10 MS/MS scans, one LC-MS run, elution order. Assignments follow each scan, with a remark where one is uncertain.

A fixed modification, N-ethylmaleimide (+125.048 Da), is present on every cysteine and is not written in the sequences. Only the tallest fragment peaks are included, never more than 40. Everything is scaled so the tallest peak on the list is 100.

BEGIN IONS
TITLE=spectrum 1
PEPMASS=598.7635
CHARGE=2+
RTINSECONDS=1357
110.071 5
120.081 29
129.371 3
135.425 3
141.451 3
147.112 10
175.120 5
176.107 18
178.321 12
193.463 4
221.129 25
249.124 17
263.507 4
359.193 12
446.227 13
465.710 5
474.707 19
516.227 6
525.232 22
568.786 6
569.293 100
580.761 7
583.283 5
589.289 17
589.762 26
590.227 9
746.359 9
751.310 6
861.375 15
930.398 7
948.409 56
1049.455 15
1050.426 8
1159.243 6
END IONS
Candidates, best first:
#1 FTSDYHSPDK (almost certain, 99%)
Mass error: -1.8 ppm
Bond coverage: 7 of 9
Observed mass: 1195.512 Da
Specificity: one end was not made by the enzyme
Labelled peaks: {"110.071": "imm(H)", "120.081": "imm(F)", "147.112": "y1", "221.129": "a2", "249.124": "b2", "359.193": "y3", "446.227": "y4", "474.707": "y8++", "516.227": "y9-H2O++", "525.232": "y9++", "583.283": "y5", "589.762": "p-H2O++", "751.310": "b6", "861.375": "y7", "930.398": "y8-H2O", "948.409": "y8", "1049.455": "y9", "1050.426": "b9"}

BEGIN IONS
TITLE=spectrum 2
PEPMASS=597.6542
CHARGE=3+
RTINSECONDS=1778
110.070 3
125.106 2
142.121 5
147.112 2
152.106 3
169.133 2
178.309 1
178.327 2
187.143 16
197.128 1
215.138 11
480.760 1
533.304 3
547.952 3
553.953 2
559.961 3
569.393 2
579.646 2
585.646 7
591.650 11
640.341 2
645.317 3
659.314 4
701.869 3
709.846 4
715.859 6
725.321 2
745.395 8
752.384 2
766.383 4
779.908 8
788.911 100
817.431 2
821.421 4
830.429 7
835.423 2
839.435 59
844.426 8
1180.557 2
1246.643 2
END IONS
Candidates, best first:
#1 LTSSRP[+15.9949]TAHALNEHIK (about even, 45%)
#2 LTSSRPTAH[+15.9949]ALNEHIK (less likely, 25%)
#3 other (less likely, 30%)
Observed mass: 1789.941 Da
Labelled peaks for the first candidate: {"110.070": "imm(H)", "147.112": "y1", "187.143": "a2", "197.128": "b2-H2O", "215.138": "b2", "559.961": "y15+++", "591.650": "p-H2O+++", "640.341": "y5", "745.395": "y13++", "766.383": "b14++", "779.908": "y14-H2O++", "788.911": "y14++", "830.429": "b8", "839.435": "y15++", "1246.643": "y11"}

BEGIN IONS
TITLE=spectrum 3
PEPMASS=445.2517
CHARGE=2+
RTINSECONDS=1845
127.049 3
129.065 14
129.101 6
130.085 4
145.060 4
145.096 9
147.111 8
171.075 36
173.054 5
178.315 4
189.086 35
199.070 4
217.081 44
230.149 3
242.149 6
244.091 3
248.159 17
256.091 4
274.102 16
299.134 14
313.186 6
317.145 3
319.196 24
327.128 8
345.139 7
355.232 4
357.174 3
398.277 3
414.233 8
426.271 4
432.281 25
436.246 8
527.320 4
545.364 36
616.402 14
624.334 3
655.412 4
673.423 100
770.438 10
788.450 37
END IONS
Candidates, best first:
#1 TDGAILATK (almost certain, 99%)
Mass error: -3.1 ppm
Bond coverage: 8 of 8
Observed mass: 888.489 Da
Labelled peaks: {"129.065": "internal GA", "129.101": "y1-H2O", "130.085": "y1-NH3", "145.060": "internal DG-CO", "147.111": "y1", "173.054": "internal DG", "189.086": "a2", "199.070": "b2-H2O", "217.081": "b2", "230.149": "y2-H2O", "242.149": "internal GAI", "244.091": "internal DGA", "248.159": "y2", "256.091": "b3-H2O", "274.102": "b3", "317.145": "a4", "319.196": "y3", "327.128": "b4-H2O", "345.139": "b4", "355.232": "internal GAIL", "357.174": "internal DGAI", "432.281": "y4", "436.246": "p-H2O++", "545.364": "y5", "616.402": "y6", "624.334": "b7-H2O", "655.412": "y7-H2O", "673.423": "y7", "770.438": "y8-H2O", "788.450": "y8"}

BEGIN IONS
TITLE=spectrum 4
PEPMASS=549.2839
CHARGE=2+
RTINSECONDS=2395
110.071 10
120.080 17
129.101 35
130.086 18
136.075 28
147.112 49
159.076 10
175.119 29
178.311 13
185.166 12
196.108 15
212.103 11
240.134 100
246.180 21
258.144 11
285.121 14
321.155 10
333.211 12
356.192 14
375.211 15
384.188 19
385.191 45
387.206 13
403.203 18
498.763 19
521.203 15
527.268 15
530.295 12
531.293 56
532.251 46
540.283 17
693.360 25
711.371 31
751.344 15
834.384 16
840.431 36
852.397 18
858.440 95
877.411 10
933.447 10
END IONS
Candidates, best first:
#1 TGVFYGGT[-18.0106]SVK (more likely than not, 75%)
#2 TGVFYGGTS[-18.0106]VK (less likely, 5%)
#3 other (less likely, 20%)
Observed mass: 1096.553 Da
Labelled peaks for the first candidate: {"120.080": "imm(F)", "129.101": "y1-H2O", "130.086": "y1-NH3", "136.075": "imm(Y)", "147.112": "y1", "159.076": "b2", "240.134": "b3-H2O", "246.180": "y2", "258.144": "b3", "285.121": "internal GGT[-18.0106]S", "333.211": "y3", "387.206": "b4-H2O", "498.763": "y10++", "530.295": "y6", "540.283": "p-H2O++", "693.360": "y7", "834.384": "b9-H2O", "840.431": "y8", "852.397": "b9", "933.447": "b10-H2O"}

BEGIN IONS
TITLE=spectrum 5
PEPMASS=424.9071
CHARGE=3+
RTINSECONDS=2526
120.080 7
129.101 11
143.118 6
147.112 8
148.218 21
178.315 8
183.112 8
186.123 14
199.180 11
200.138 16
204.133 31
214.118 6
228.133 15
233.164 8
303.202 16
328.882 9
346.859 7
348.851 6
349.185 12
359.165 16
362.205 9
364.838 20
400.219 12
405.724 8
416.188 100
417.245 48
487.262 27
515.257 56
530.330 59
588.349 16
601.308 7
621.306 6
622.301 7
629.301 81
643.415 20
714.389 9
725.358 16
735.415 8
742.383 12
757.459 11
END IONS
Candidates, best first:
#1 RSDGVNIINVGK picked at isotope +1 (almost certain, 99%)
Bond coverage: 9 of 11
Observed mass: 1271.699 Da (M+1 peak)
Labelled peaks: {"129.101": "y1-H2O", "147.112": "y1", "186.123": "y2-H2O", "200.138": "internal NI-CO", "204.133": "y2", "214.118": "internal VN", "228.133": "internal NI", "303.202": "y3", "359.165": "b3", "400.219": "y4-NH3", "416.188": "b4", "417.245": "y4", "487.262": "a5", "515.257": "b5", "530.330": "y5", "601.308": "a6", "629.301": "b6", "643.415": "y6", "714.389": "a7", "725.358": "b7-NH3", "742.383": "b7", "757.459": "y7"}

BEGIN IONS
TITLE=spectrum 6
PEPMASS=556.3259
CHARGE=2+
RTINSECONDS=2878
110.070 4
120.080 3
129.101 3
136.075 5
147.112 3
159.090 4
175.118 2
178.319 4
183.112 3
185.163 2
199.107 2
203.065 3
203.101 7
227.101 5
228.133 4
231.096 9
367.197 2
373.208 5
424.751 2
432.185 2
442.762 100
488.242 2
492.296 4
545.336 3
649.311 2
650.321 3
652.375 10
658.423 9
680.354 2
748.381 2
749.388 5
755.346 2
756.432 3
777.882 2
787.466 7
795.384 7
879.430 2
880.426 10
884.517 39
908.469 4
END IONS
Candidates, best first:
#1 AGVPELEIRK (almost certain, 99%)
Mass error: -2.2 ppm
Bond coverage: 6 of 9
Observed mass: 1110.637 Da
Specificity: one end was not made by the enzyme
Labelled peaks: {"129.101": "y1-H2O", "147.112": "y1", "199.107": "internal PE-CO", "227.101": "internal PE", "228.133": "b3", "442.762": "y7++", "492.296": "y8++", "545.336": "y4", "658.423": "y5", "787.466": "y6", "884.517": "y7"}

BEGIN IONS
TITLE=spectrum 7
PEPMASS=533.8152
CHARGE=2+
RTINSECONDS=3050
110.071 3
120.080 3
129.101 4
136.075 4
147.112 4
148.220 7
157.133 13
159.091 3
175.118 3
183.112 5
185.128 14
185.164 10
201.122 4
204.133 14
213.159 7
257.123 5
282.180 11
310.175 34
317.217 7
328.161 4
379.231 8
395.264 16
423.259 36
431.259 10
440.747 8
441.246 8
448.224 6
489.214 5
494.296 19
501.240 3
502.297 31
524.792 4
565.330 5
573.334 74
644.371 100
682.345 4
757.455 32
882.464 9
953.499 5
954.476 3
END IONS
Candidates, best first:
#1 [-18.0106]-EVVLAAANIGK (more likely than not, 75%)
#2 other (less likely, 25%)
Observed mass: 1065.616 Da
Labelled peaks: {"129.101": "y1-H2O", "147.112": "y1", "157.133": "internal LA-CO", "183.112": "a2", "185.128": "internal LA", "185.164": "internal VL-CO", "204.133": "y2", "213.159": "internal VL", "257.123": "internal AAN", "282.180": "a3", "310.175": "b3", "317.217": "y3", "328.161": "internal AAAN", "379.231": "y8++", "395.264": "a4", "423.259": "b4", "431.259": "y4", "494.296": "b5", "502.297": "y5", "565.330": "b6", "573.334": "y6", "644.371": "y7", "757.455": "y8"}

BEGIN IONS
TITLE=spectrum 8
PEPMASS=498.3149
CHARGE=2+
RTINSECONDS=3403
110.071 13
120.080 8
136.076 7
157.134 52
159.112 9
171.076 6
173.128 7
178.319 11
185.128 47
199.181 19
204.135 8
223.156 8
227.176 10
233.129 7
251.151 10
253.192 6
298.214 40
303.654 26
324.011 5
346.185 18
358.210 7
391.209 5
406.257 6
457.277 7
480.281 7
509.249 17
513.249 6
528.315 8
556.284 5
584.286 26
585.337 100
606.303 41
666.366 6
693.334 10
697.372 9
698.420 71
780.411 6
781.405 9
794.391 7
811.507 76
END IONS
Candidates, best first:
#1 AILLGAVGGPK (almost certain, 99%)
Mass error: -2.3 ppm
Bond coverage: 6 of 10
Observed mass: 994.615 Da
Specificity: one end was not made by the enzyme
Labelled peaks: {"157.134": "a2", "185.128": "b2", "199.181": "internal IL-CO", "227.176": "internal IL", "298.214": "b3", "358.210": "y4", "406.257": "y9++", "457.277": "y5", "528.315": "y6", "585.337": "y7", "698.420": "y8", "811.507": "y9"}

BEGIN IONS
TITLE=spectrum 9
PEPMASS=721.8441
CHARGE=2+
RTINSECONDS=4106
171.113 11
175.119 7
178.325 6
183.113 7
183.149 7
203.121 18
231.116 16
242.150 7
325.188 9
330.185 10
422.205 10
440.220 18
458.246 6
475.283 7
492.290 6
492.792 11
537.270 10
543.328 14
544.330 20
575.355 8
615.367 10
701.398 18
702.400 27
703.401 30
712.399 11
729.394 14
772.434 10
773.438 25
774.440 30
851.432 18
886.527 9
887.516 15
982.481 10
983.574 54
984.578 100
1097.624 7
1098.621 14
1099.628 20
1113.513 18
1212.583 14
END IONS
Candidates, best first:
#1 MVVMMGVQSFEGK (highly likely, 85%)
#2 other (less likely, 15%)
Mass error: -2.2 ppm
Bond coverage: 4 of 12
Observed mass: 1441.674 Da
Specificity: one end was not made by the enzyme
Labelled peaks: {"203.121": "a2", "231.116": "b2", "330.185": "b3", "851.432": "y8", "982.481": "y9", "1113.513": "y10", "1212.583": "y11"}

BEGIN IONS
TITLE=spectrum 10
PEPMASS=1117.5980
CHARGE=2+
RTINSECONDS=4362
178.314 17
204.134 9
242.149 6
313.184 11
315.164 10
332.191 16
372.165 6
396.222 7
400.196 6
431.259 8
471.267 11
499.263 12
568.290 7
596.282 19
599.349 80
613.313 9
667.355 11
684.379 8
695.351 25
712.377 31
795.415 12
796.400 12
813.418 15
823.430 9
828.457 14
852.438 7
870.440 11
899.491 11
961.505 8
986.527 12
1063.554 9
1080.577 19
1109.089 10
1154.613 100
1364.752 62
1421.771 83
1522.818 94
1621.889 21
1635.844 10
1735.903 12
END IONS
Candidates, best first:
#1 AGLAWNVTGPLPASATQPAVQGK (almost certain, 99%)
Mass error: -1.8 ppm
Bond coverage: 15 of 22
Observed mass: 2233.181 Da
Specificity: one end was not made by the enzyme
Labelled peaks: {"204.134": "y2", "242.149": "b3", "313.184": "b4", "315.164": "y3-NH3", "332.191": "y3", "372.165": "internal AWN", "396.222": "internal QPAV", "400.196": "internal WNV", "431.259": "y4", "471.267": "a5", "499.263": "b5", "596.282": "b6-NH3", "599.349": "y6", "613.313": "b6", "684.379": "a7", "695.351": "b7-NH3", "712.377": "b7", "795.415": "b8-H2O", "796.400": "b8-NH3", "813.418": "b8", "828.457": "y8", "852.438": "b9-H2O", "870.440": "b9", "899.491": "y9", "961.505": "y19++", "986.527": "y10", "1063.554": "b11-NH3", "1080.577": "b11", "1109.089": "p-NH3++", "1154.613": "y12", "1364.752": "y14", "1421.771": "y15", "1522.818": "y16", "1621.889": "y17", "1635.844": "b17"}

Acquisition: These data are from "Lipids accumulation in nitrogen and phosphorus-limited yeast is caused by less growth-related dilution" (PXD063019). Species in the dataset: Yarrowia lipolytica and Rhodotorula toruloides. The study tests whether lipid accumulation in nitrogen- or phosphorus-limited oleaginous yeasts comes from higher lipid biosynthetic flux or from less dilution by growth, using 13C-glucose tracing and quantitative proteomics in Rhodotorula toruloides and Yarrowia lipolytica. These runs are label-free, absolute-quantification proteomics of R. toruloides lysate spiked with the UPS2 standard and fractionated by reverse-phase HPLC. Protease used: trypsin. These are HCD spectra.